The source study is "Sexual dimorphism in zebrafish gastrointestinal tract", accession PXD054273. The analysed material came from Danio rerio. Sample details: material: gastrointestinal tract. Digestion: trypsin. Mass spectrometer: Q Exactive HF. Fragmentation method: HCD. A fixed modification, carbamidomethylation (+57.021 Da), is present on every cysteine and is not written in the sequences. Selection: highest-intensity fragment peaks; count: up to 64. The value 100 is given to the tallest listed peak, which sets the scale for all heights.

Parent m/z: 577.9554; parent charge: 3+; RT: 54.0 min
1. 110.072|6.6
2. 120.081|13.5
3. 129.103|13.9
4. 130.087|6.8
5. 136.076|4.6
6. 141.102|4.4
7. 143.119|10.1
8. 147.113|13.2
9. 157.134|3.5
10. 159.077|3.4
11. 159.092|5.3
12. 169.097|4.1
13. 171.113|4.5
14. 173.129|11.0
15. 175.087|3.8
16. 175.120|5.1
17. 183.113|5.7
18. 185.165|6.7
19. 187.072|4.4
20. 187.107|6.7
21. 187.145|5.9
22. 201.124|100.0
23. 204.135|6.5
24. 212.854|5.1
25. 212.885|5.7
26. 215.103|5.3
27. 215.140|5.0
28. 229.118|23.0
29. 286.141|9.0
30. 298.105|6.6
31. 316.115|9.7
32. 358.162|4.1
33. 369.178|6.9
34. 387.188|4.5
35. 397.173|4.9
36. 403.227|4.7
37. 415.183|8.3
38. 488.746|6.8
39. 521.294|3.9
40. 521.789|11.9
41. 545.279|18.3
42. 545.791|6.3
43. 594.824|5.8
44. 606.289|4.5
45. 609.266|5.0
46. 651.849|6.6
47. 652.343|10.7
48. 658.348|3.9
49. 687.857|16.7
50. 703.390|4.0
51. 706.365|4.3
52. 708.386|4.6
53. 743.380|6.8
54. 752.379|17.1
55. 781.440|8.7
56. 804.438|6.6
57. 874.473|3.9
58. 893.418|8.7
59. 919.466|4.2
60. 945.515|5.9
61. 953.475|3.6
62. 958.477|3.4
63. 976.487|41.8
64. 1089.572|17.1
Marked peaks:
147.113 → y1+
703.390 → y6+
804.438 → y7+
919.466 → y8+
976.487 → y9+
488.746 → y9++
1089.572 → y10+
594.824 → y11++
652.343 → y12++
687.857 → y13++
752.379 → y14++
229.118 → b2+
358.162 → b3+
129.103 → y1-H2O+
130.087 → y1-NH3+
958.477 → y9-H2O+
201.124 → a2+
143.119 → internal IG-CO
159.077 → internal AD-CO
171.113 → internal IG
187.072 → internal AD
187.107 → internal DV-CO
215.103 → internal DV
286.141 → internal ADV
298.105 → internal EAD-H2O
316.115 → internal EAD
387.188 → internal IGDT
415.183 → internal EADV
110.072 → immonium H
120.081 → immonium F
Best hit: DLEADVIGDTSGHFKK (very high, 99%)
Mods: none
Monoisotopic mass: 1730.8475 Da
Intensity explained: 65%
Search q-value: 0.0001
Source protein: Annexin (anxa6, A8KBY8)
Protein positions: 136-151
Protein's organism: Danio rerio